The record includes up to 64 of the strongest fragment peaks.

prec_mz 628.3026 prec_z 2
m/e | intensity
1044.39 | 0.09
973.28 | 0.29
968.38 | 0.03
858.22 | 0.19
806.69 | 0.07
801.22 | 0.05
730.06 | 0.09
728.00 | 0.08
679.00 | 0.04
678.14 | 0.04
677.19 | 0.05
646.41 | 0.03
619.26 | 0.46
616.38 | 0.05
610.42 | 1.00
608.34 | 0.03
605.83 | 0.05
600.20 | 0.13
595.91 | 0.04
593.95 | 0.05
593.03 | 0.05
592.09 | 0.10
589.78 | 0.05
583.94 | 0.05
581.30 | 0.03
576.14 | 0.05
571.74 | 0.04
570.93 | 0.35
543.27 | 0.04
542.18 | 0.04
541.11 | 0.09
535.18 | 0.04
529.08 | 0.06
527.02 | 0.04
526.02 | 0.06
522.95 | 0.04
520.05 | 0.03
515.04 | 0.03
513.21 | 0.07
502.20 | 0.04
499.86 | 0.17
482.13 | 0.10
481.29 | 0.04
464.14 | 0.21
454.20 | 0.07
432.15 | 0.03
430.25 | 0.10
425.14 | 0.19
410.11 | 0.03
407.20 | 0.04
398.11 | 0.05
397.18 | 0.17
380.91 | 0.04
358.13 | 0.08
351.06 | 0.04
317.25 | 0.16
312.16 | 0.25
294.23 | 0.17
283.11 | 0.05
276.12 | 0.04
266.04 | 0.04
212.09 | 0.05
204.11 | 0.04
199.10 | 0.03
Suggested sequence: NPADGAC[+125.0477]LLEK
Est. probability: 99%
Error: -0.6 ppm
Backbone bonds with an ion: 8 of 10
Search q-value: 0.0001
Measured neutral mass: 1254.591 Da
Residues the ladder does not order: E10-K11
Peak annotations:
  276.12 y2
  502.20 y4
  730.06 y5
  801.22 y6
  858.22 y7
  973.28 y8
  1044.39 y9
  570.93 y10++
  212.09 b2
  283.11 b3
  526.02 b6
  266.04 b3-NH3
  380.91 b4-NH3
  619.26 prec-H2O++

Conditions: Digestion of the proteins employed trypsin. Instrument used: Orbitrap Fusion Lumos. Fragmentation used: CID. Fragment tolerance: 0.5 m/z.